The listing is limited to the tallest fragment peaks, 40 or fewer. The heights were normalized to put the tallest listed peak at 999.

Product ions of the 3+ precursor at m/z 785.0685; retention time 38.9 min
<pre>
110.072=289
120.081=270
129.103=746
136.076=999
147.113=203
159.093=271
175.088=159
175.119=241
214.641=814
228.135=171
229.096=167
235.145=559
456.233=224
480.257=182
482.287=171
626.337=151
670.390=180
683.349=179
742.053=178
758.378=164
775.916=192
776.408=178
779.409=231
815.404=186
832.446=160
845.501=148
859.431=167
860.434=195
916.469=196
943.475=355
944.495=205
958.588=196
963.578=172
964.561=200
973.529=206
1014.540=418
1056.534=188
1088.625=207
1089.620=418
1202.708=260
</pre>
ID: EIRGDSVADILSYVEYDPRR - 60%
Assigned peaks:
* 136.076 = imm. Y
* 175.119 = y1
* 214.641 = y3++
* 742.053 = y19+++
* 815.404 = b15-H2O++
* 916.469 = y7-H2O
* 1056.534 = b10

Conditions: The study's record names Nitratidesulfovibrio vulgaris str. Hildenborough and Methanococcus maripaludis S2. Conditions of this sample: material: whole cells; medium: CCMA medium, anaerobic, 37 °C; time: stationary phase. Protease used: trypsin. Instrument: Orbitrap Exploris 480; fragmentation: HCD.